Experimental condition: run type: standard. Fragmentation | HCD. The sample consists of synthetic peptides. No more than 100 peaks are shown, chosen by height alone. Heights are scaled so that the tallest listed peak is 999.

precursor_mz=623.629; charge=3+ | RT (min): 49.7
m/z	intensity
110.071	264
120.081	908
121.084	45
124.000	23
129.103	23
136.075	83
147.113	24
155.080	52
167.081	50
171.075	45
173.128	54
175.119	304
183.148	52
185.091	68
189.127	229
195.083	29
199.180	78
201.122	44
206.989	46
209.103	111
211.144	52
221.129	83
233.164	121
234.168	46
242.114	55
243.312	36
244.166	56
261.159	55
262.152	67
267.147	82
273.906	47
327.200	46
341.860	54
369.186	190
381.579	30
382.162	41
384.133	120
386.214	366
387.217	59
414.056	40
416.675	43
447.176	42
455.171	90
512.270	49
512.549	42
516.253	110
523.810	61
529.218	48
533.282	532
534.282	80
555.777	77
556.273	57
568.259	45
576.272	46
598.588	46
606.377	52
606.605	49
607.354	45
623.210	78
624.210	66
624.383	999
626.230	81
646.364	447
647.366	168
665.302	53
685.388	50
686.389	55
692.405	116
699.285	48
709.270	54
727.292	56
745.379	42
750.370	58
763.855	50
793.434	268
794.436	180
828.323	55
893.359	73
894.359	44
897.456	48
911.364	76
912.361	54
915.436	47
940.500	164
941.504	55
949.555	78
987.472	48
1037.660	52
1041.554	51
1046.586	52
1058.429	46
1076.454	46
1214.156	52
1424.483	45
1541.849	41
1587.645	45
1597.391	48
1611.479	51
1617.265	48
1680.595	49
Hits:
  MDHAGNTTTFFIFPNR (prob. 0.99)
Modified residues: none
Molecular formula: C84H121N23O24S
Calculated mass: 1867.8676 Da
Matched intensity: 54%
Cleavages seen: 11 of 15
Measured neutral mass: 1867.865 Da
Residues whose order the peaks leave open: M1-H3, G5-N6, P14-N15
Labelled peaks: 175.119 is y1, 386.214 is y3, 533.282 is y4, 267.147 is y4^2, 646.364 is y5, 793.434 is y6, 940.500 is y7, 1041.554 is y8, 384.133 is b3, 455.171 is b4, 626.230 is b6, 727.292 is b7, 828.323 is b8, 1076.454 is b10, 369.186 is y3-NH3, 516.253 is y4-NH3, 512.270 is y8-H2O^2, 709.270 is b7-H2O, 911.364 is b9-H2O, 1058.429 is b10-H2O, 699.285 is a7, 209.103 is int HA, 233.164 is int FI-CO, 261.159 is int FI, 110.071 is immonium H, 120.081 is immonium F, 121.084 is immonium F+i, 234.168 is int FI-CO+i, 387.217 is y3+i, 534.282 is y4+i, 647.366 is y5+i, 794.436 is y6+i, 912.361 is b9-H2O+i, 941.504 is y7+i